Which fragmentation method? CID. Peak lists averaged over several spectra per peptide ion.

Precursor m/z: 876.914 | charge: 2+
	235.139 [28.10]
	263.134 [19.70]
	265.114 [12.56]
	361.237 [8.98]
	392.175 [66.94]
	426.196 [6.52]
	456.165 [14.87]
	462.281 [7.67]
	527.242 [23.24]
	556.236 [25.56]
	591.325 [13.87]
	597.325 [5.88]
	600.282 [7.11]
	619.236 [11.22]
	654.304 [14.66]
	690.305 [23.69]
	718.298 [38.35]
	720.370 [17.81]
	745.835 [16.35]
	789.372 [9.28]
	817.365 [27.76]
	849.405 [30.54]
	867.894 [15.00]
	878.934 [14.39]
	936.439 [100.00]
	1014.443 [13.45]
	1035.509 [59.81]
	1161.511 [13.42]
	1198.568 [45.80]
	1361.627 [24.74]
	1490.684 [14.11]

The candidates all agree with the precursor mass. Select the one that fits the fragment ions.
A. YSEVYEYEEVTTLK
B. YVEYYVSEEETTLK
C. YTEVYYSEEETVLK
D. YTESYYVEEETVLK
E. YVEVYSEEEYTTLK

Option: B; peptide: YVEYYVSEEETTLK.

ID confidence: 99%
Ion assignments:
  936.439 y8
  392.175 b3
  1035.509 y9
  1198.568 y10
  718.298 b5
  849.405 y7
  235.139 a2
  817.365 b6
  1361.627 y11
  690.305 a5
  263.134 b2
  720.370 y6
  745.835 y12^2
  867.894 prec-H2O^2
  456.165 int EYY
  1490.684 y12
  591.325 y5
  789.372 a6
  361.237 y3
  462.281 y4
  426.196 int YYV